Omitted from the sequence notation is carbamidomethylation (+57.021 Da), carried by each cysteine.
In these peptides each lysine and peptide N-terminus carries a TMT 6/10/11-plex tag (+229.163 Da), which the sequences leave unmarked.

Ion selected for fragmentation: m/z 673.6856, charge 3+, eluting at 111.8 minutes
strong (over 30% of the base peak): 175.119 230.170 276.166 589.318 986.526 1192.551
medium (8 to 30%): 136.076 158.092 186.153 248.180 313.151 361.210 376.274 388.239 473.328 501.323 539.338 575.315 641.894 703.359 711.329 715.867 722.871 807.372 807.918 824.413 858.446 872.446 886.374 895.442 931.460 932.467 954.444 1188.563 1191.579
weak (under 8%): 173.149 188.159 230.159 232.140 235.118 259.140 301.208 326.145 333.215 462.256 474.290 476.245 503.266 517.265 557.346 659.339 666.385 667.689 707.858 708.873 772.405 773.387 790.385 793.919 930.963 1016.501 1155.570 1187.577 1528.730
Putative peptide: PFDNSSRPSQVVAETR (very strong, 99%)
Modifications: only the fixed ones; Calculated monoisotopic mass: 2018.0384 Da; Error: -1.7 ppm; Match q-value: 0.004; Species: Homo sapiens; Observed mass: 2018.035 Da; Specificity: one end was not made by the enzyme
Marked peaks: tag ion = 230.17; y_2 = 276.17; y_1 = 175.12; b_3 = 589.32; y_9 = 986.53; y_13^2 = 715.87; y_1-NH3 = 158.09; b_14^2 = 872.45; b_11^2 = 722.87; b_13^2 = 807.92; y_5 = 575.32; b_4 = 703.36; PSQ internal = 313.15; y_4 = 476.25; b_7-NH3 = 1016.50; b_7^2 = 517.27; b_12^2 = 772.41; b_2 = 474.29; y_14^2 = 773.39; y_2-NH3 = 259.14; b_5 = 790.39; y_14-NH3 = 1528.73

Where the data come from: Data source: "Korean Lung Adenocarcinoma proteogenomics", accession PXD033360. Species of origin: Homo sapiens. The sample: material: lung tissue; clinical group: never-smoker lung adenocarcinoma without EGFR or ALK alteration; extract: tryptic peptides, high-pH reversed-phase fraction, global proteome; fraction: 12. The digest was prepared with trypsin. MS/MS on Q Exactive, fragmentation by HCD.